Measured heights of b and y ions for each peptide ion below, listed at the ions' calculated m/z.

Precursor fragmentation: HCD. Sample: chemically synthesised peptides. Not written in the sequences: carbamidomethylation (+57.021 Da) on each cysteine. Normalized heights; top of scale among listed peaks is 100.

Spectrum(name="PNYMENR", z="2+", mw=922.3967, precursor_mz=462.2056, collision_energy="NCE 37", ions=[(826.351,100,"y6"),(712.308,77,"y5"),(289.162,67,"y2"),(175.119,66,"y1"),(212.103,63,"b2"),(549.245,50,"y4"),(418.204,36,"y3"),(375.166,4,"b3")])

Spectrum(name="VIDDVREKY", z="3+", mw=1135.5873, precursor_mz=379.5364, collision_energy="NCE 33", ions=[(694.388,100,"y5"),(924.442,95,"y7"),(182.081,64,"y1"),(809.415,53,"y6"),(347.698,43,"y5(2+)"),(595.320,37,"y4"),(462.725,33,"y7(2+)"),(519.267,19,"y8(2+)"),(405.211,17,"y6(2+)"),(310.176,15,"y2"),(439.219,14,"y3"),(213.160,10,"b2"),(443.214,1,"b4")])

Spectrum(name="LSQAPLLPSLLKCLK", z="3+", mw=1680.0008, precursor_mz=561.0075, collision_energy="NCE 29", ions=[(641.402,100,"y11(2+)"),(958.575,55,"y8"),(676.920,39,"y12(2+)"),(479.791,23,"y8(2+)"),(784.466,20,"y14(2+)"),(536.333,14,"y9(2+)"),(201.123,12,"b2"),(400.219,11,"b4"),(740.950,11,"y13(2+)"),(329.182,9,"b3"),(1071.659,6,"y9"),(1281.796,5,"y11"),(610.356,5,"b6"),(861.523,4,"y7"),(420.228,4,"y3"),(548.323,4,"y4"),(661.407,4,"y5"),(592.875,3,"y10(2+)"),(147.113,3,"y1"),(774.491,2,"y6"),(1184.744,2,"y10"),(723.440,2,"b7"),(497.272,1,"b5"),(260.197,1,"y2"),(1352.833,1,"y12"),(767.955,1,"b14(2+)"),(431.265,1,"y7(2+)"),(387.749,1,"y6(2+)")])

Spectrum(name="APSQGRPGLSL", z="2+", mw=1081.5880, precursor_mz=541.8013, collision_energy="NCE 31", ions=[(914.505,100,"y9"),(506.283,80,"y10(2+)"),(699.415,38,"y7"),(827.473,28,"y8"),(169.097,16,"b2"),(219.134,15,"y2"),(486.292,11,"y5"),(597.310,8,"b6"),(864.469,7,"b9"),(1011.558,7,"y10"),(132.102,5,"y1"),(256.129,5,"b3"),(476.254,4,"b10(2+)"),(432.738,3,"b9(2+)"),(642.393,3,"y6"),(384.188,3,"b4"),(751.385,2,"b8"),(457.756,2,"y9(2+)"),(951.501,2,"b10"),(414.240,1,"y8(2+)")])

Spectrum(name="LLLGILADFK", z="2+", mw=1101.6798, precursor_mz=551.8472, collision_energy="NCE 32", ions=[(876.519,100,"y8"),(227.175,74,"b2"),(763.435,72,"y7"),(593.329,29,"y5"),(294.181,26,"y2"),(480.245,17,"y4"),(409.208,13,"y3"),(989.603,10,"y9"),(706.413,10,"y6"),(397.281,9,"b4"),(147.113,4,"y1"),(340.259,3,"b3"),(438.763,2,"y8(2+)"),(510.365,2,"b5"),(353.710,1,"y6(2+)")])

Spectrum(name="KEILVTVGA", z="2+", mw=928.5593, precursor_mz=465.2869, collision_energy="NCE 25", ions=[(147.076,100,"y2"),(783.497,78,"b7"),(684.429,73,"b6"),(583.381,61,"b5"),(347.193,28,"y4"),(246.145,23,"y3"),(840.519,19,"b8"),(484.313,14,"b4"),(371.229,10,"b3"),(258.145,8,"b2"),(420.763,8,"b8(2+)"),(342.718,7,"b6(2+)"),(446.261,7,"y5"),(392.252,4,"b7(2+)"),(559.345,3,"y6"),(292.194,1,"b5(2+)")])

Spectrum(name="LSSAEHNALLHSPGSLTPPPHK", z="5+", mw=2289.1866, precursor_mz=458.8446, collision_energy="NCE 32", ions=[(478.277,100,"y4"),(575.330,89,"y5"),(381.224,44,"y3"),(288.169,42,"y5(2+)"),(201.123,29,"b2"),(147.113,29,"y1"),(284.172,24,"y2"),(630.820,20,"b12(2+)"),(751.373,20,"b15(2+)"),(923.458,14,"b9"),(707.857,10,"b14(2+)"),(810.374,9,"b8"),(587.304,9,"b11(2+)"),(1036.542,8,"b10"),(676.378,6,"y6"),(1173.601,4,"b11"),(637.330,4,"b19(3+)"),(239.642,3,"y4(2+)"),(373.205,3,"y11(3+)")])

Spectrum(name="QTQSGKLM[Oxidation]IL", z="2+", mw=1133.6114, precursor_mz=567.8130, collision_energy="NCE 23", ions=[(777.454,100,"y7"),(905.512,100,"y8"),(502.266,69,"b9(2+)"),(245.186,67,"y2"),(690.422,58,"y6"),(230.114,47,"b2"),(132.102,38,"y1"),(445.724,31,"b8(2+)"),(890.440,29,"b8"),(453.260,17,"y8(2+)"),(392.221,13,"y3"),(503.784,13,"y9(2+)"),(1006.560,12,"y9"),(445.204,12,"b4"),(505.305,12,"y4"),(358.172,9,"b3"),(633.400,7,"y5"),(743.405,5,"b7"),(630.321,3,"b6")])

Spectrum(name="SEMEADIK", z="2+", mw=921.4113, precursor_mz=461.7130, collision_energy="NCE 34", ions=[(260.197,100,"y2"),(217.082,92,"b2"),(706.344,90,"y6"),(147.113,46,"y1"),(575.304,46,"y5"),(446.261,41,"y4"),(375.224,20,"y3"),(835.387,6,"y7"),(418.197,5,"y7(2+)"),(348.122,4,"b3"),(353.676,1,"y6(2+)")])

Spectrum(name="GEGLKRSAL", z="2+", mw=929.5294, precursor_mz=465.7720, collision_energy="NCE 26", ions=[(372.740,100,"y7(2+)"),(744.473,38,"y7"),(574.367,37,"y5"),(400.225,27,"b8(2+)"),(187.071,20,"b2"),(446.272,16,"y4"),(244.093,15,"b3"),(437.261,15,"y8(2+)"),(687.451,6,"y6"),(344.229,6,"y6(2+)"),(132.102,5,"y1"),(364.706,4,"b7(2+)"),(357.177,4,"b4"),(799.442,3,"b8"),(641.373,3,"b6"),(321.190,2,"b6(2+)"),(203.139,2,"y2"),(728.405,2,"b7"),(287.687,1,"y5(2+)"),(290.171,1,"y3")])

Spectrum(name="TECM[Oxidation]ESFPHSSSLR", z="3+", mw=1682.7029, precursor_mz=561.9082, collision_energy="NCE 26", ions=[(727.314,100,"y12(2+)"),(231.098,28,"b2"),(647.298,23,"y11(2+)"),(783.411,16,"y7"),(392.209,15,"y7(2+)"),(573.781,13,"y10(2+)"),(509.259,10,"y9(2+)"),(465.743,8,"y8(2+)"),(549.299,8,"y5"),(791.835,7,"y13(2+)"),(391.128,5,"b3"),(343.683,3,"y6(2+)"),(686.358,3,"y6"),(462.267,3,"y4"),(1017.511,3,"y9"),(288.203,3,"y2"),(1146.554,2,"y10"),(175.119,2,"y1"),(930.479,2,"y8"),(568.213,1,"b9(2+)"),(667.206,1,"b5"),(754.238,1,"b6"),(538.164,1,"b4"),(901.307,1,"b7"),(375.235,1,"y3"),(611.729,1,"b10(2+)")])

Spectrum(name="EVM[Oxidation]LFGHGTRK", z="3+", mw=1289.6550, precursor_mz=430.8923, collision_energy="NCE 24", ions=[(458.262,100,"y8(2+)"),(401.720,97,"y7(2+)"),(531.779,94,"y9(2+)"),(328.185,45,"y6(2+)"),(461.283,16,"y4"),(299.675,12,"y5(2+)"),(655.363,9,"y6"),(802.432,5,"y7"),(581.313,5,"y10(2+)"),(229.118,4,"b2"),(598.342,4,"y5"),(147.113,1,"y1"),(572.782,1,"b10(2+)"),(376.154,1,"b3"),(231.145,1,"y4(2+)")])

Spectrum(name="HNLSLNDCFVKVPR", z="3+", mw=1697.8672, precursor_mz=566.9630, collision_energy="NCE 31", ions=[(499.335,100,"y4"),(252.109,82,"b2"),(272.172,76,"y2"),(598.404,66,"y5"),(371.240,63,"y3"),(453.255,52,"y7(2+)"),(667.848,51,"y11(2+)"),(724.390,48,"y12(2+)"),(781.411,42,"y13(2+)"),(745.472,31,"y6"),(567.790,30,"y9(2+)"),(794.379,26,"b7"),(365.193,20,"b3"),(565.309,20,"b5"),(452.225,20,"b4"),(175.119,19,"y1"),(624.332,18,"y10(2+)"),(954.410,16,"b8"),(905.503,15,"y7"),(1134.572,14,"y9"),(373.240,14,"y6(2+)"),(679.352,14,"b6"),(397.693,14,"b7(2+)"),(299.705,12,"y5(2+)"),(1020.530,11,"y8"),(1101.478,11,"b9"),(510.768,10,"y8(2+)"),(250.171,10,"y4(2+)"),(1334.688,8,"y11"),(1200.547,5,"b10"),(1247.656,4,"y10"),(340.180,4,"b6(2+)"),(714.359,4,"b12(2+)"),(477.709,3,"b8(2+)"),(283.158,1,"b5(2+)"),(226.616,1,"b4(2+)"),(186.124,1,"y3(2+)")])

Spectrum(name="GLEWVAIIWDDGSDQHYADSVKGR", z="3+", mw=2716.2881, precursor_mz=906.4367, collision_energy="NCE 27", ions=[(1067.003,100,"y19(2+)"),(918.401,99,"y16(2+)"),(974.943,72,"y17(2+)"),(1031.485,45,"y18(2+)"),(1116.538,42,"y20(2+)"),(825.361,25,"y15(2+)"),(710.334,23,"y13(2+)"),(1209.577,21,"y21(2+)"),(171.113,19,"b2"),(486.235,17,"b4"),(656.340,17,"b6"),(546.336,16,"y5"),(300.155,14,"b3"),(175.119,14,"y1"),(769.424,13,"b7"),(585.303,13,"b5"),(895.463,12,"y8"),(1419.661,11,"y13"),(767.848,11,"y14(2+)"),(232.140,10,"y2"),(1160.581,10,"y10"),(732.400,8,"y7"),(882.508,6,"b8"),(661.363,5,"y6"),(1275.608,5,"y11"),(360.235,5,"y3")])